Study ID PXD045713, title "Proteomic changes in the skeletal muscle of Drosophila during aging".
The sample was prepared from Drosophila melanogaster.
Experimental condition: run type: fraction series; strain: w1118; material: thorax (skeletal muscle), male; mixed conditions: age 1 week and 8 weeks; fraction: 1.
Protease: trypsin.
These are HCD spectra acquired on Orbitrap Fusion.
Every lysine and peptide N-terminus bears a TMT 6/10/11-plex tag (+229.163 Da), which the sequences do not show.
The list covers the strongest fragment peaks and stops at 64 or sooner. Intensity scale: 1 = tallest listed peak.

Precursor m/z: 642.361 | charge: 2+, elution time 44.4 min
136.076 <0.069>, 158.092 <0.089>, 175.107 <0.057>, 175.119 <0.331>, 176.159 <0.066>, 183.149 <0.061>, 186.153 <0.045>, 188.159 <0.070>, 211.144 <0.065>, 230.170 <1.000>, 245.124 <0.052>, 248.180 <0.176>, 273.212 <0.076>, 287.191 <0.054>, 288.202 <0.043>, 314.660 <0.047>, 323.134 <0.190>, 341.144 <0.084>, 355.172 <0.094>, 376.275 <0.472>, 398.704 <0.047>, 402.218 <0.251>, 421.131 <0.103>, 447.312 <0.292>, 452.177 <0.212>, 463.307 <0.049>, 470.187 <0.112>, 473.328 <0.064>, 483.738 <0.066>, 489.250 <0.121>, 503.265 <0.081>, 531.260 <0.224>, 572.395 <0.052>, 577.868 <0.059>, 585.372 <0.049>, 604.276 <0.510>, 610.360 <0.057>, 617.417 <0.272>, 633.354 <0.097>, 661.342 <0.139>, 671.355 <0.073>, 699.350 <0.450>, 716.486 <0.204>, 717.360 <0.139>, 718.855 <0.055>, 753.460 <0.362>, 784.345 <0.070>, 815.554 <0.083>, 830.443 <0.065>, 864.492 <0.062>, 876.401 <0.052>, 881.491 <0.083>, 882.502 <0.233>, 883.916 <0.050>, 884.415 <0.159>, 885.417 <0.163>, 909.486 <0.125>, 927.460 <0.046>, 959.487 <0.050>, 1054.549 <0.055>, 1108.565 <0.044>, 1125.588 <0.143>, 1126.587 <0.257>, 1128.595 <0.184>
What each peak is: 175.119: y1; 585.372: y5; 753.460: y7; 882.502: y8; 287.191: b1; 402.218: b2; 531.260: b3; 699.350: b5; 909.486: b7; 158.092: y1-NH3; 245.124: y2-NH3; 864.492: y8-H2O; 503.265: a3; 671.355: a5; 881.491: a7; 633.354: parent-H2O++; 230.170: intact tag
Hits: {"GDEPAPILSR": 0.99}
PTMs: only the fixed ones; Elemental formula: C53[13C]4H95N14[15N]O18; Backbone bonds with an ion: 6 of 9; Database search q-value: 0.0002; Measured neutral mass: 1282.707 Da